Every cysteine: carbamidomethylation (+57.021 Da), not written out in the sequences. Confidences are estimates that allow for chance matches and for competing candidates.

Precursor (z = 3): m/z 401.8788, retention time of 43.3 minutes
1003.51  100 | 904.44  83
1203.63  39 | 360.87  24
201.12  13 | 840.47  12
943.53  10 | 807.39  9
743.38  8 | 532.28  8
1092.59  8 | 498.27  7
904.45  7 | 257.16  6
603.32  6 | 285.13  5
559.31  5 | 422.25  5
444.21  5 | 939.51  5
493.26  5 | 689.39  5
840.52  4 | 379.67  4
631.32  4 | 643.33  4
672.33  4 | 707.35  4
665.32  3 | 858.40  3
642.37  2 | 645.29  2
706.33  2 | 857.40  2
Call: SIVPTM(ox)HFQK (very high)
Modified residues: oxidation on M6
Molecular formula: C54H86N14O15S
Calculated mass: 1202.6118 Da
Explained intensity: 69%
Backbone bonds with an ion: 5 of 9
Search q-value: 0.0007
Neutral mass: 1202.615 Da
Order not shown by the fragments: S1-I2, H7-K10
Peak identities: y8 = 1003.51; y7 = 904.44; p = 1203.63; b2 = 201.12; y6 = 807.39; y6-CH4SO = 743.38; y2-H2O = 257.16; internal-HF = 285.13; y4 = 559.31; y7-NH3^2+ = 444.21; y8-CH4SO = 939.51; y8-H2O^2+ = 493.26; y5 = 706.33

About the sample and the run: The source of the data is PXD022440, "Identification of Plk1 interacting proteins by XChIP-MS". The specimen is from Xenopus laevis. Sample details: material: chromatin immunoprecipitate from sperm nuclei replicated in egg extract; extract: formaldehyde cross-linked chromatin immunoprecipitation, in-gel tryptic digest. Cleaved with trypsin. The mass spectrometer used for acquisition was TripleTOF 4600.